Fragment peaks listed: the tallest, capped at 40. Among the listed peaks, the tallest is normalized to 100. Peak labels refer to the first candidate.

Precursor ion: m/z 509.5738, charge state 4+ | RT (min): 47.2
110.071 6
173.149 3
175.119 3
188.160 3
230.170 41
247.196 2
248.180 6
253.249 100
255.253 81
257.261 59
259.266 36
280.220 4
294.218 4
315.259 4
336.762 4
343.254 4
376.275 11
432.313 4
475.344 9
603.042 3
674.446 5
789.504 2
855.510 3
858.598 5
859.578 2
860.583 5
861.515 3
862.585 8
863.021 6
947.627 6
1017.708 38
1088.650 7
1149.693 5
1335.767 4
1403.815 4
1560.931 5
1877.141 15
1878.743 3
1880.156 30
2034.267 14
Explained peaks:
* 376.28 = y1
* 475.34 = y2
* 947.63 = y4
* 1149.69 = y6
* 1335.77 = y7
* 294.22 = b1^2
* 1088.65 = b5
* 1560.93 = b7
* 858.60 = a3
* 230.17 = tag ion
Top hit: [TMT6plex]-K[TMT6plex]IWSDK[TMT6plex]DVK[TMT6plex]
Est. probability: 0.90
Modified residues: a TMT 6/10/11-plex tag on the N-terminus, a TMT 6/10/11-plex tag on K1, a TMT 6/10/11-plex tag on K6 and a TMT 6/10/11-plex tag on K9
Elemental formula: C83[13C]16H163N17[15N]4O23
Calculated mass: 2034.2649 Da
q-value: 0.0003
Organism: Pisum sativum
Measured neutral mass: 2034.266 Da
Order taken from the database: S4-D5, K6-D7

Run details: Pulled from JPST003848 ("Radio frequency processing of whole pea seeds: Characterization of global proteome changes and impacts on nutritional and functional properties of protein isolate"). Species sampled: Lathyrus oleraceus subsp. oleraceus. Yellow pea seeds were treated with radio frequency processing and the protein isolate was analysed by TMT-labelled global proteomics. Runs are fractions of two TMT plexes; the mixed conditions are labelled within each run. Sample details: material: seed protein isolate. Digested with trypsin. Source instrument: Q Exactive.